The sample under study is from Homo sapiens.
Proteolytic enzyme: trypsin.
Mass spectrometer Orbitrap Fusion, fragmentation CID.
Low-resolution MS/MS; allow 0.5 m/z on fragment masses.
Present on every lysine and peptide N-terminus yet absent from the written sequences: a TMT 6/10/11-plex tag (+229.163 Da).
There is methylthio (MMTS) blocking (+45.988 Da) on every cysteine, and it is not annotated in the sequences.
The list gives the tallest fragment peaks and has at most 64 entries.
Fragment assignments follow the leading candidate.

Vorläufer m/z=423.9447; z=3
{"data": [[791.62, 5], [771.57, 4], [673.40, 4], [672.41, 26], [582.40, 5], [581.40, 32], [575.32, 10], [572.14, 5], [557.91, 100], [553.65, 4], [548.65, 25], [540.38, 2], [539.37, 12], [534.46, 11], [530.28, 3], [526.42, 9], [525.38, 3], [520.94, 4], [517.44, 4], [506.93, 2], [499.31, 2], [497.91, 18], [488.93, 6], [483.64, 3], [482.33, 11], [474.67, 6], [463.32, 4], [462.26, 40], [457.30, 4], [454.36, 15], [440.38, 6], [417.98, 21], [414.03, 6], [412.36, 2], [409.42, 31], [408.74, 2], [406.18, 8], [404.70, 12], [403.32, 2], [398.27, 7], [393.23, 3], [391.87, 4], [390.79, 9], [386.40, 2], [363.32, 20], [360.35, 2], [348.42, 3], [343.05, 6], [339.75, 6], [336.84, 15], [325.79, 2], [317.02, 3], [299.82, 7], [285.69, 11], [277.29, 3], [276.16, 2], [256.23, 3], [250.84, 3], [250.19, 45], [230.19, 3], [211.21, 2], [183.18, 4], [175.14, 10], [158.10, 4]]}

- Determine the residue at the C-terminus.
  The residue is arginine (R).

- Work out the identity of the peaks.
  175.14 is y1, 276.16 is y2, 363.32 is y3, 462.26 is y4, 575.32 is y5, 672.41 is y6, 336.84 is y6^2, 771.57 is y7, 386.40 is y7^2, 499.31 is b2, 250.19 is b2^2, 348.42 is b4^2, 404.70 is b5^2, 454.36 is b6^2, 497.91 is b7^2, 548.65 is b8^2, 158.10 is y1-NH3, 482.33 is b2-NH3, 581.40 is b3-NH3, 539.37 is b8-H2O^2, 417.98 is prec-H2O^3, 463.32 is y4 M+1, 582.40 is b3-NH3 M+1, 673.40 is y6 M+1

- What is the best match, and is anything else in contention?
  LRVPLVSTR
Match confidence: 99%

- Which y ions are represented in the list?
  y1, y2, y3, y4, y5, y6 and y7.

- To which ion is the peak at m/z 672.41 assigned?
  m/z 672.41 is y6: the last 6 residues (PLVSTR), charge 1+.

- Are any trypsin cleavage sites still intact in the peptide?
  Missed cleavages: 1; C-terminal to R2.

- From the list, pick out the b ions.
  b2, b4, b5, b6, b7 and b8.